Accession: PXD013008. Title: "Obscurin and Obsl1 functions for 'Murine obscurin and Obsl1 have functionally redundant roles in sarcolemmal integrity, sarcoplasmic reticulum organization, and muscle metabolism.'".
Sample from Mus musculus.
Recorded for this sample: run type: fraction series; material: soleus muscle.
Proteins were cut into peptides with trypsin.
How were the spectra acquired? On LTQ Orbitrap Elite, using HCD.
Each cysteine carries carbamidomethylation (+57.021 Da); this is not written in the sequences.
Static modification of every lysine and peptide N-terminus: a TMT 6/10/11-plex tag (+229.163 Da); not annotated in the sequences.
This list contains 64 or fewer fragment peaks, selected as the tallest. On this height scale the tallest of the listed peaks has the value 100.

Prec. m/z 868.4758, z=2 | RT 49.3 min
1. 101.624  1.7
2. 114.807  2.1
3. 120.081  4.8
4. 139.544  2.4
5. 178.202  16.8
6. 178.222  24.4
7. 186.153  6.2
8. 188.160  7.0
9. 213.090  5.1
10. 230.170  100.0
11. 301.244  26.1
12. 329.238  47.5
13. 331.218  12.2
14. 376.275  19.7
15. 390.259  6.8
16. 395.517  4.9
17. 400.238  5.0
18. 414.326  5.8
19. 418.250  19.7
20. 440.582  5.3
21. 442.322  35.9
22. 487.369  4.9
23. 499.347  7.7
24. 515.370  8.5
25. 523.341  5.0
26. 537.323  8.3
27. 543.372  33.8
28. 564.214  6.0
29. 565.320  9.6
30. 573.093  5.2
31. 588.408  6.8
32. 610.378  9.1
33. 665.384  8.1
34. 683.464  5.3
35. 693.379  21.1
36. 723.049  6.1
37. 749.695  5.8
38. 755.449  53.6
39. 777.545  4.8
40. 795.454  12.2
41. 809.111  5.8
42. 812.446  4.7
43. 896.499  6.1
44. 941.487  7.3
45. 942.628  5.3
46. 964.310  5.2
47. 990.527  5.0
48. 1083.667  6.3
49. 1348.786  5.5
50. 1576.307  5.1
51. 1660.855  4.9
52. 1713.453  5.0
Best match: TSFQFTGQSFK (99%)
Chemical formula: C75[13C]8H124N16[15N]2O22
Calculated monoisotopic mass: 1734.9347 Da
Precursor error: +1.4 ppm
Explained intensity: 39%
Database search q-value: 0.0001
Species: Mus musculus
Measured neutral mass: 1734.937 Da
Order not shown by the fragments: G7-Q8
Explained peaks:
1. 101.624  1.7 = n/a
2. 114.807  2.1 = n/a
3. 120.081  4.8 = imm(F)
4. 139.544  2.4 = n/a
5. 178.202  16.8 = n/a
6. 178.222  24.4 = n/a
7. 186.153  6.2 = n/a
8. 188.160  7.0 = n/a
9. 213.090  5.1 = n/a
10. 230.170  100.0 = intact tag
11. 301.244  26.1 = n/a
12. 329.238  47.5 = n/a
13. 331.218  12.2 = b1
14. 376.275  19.7 = y1
15. 390.259  6.8 = a2
16. 395.517  4.9 = n/a
17. 400.238  5.0 = b2-H2O
18. 414.326  5.8 = n/a
19. 418.250  19.7 = b2
20. 440.582  5.3 = n/a
21. 442.322  35.9 = n/a
22. 487.369  4.9 = n/a
23. 499.347  7.7 = n/a
24. 515.370  8.5 = n/a
25. 523.341  5.0 = y2
26. 537.323  8.3 = a3
27. 543.372  33.8 = n/a
28. 564.214  6.0 = n/a
29. 565.320  9.6 = b3
30. 573.093  5.2 = n/a
31. 588.408  6.8 = n/a
32. 610.378  9.1 = y3
33. 665.384  8.1 = a4
34. 683.464  5.3 = n/a
35. 693.379  21.1 = b4
36. 723.049  6.1 = n/a
37. 749.695  5.8 = n/a
38. 755.449  53.6 = n/a
39. 777.545  4.8 = n/a
40. 795.454  12.2 = y5
41. 809.111  5.8 = n/a
42. 812.446  4.7 = n/a
43. 896.499  6.1 = y6
44. 941.487  7.3 = b6
45. 942.628  5.3 = n/a
46. 964.310  5.2 = n/a
47. 990.527  5.0 = n/a
48. 1083.667  6.3 = n/a
49. 1348.786  5.5 = n/a
50. 1576.307  5.1 = n/a
51. 1660.855  4.9 = n/a
52. 1713.453  5.0 = n/a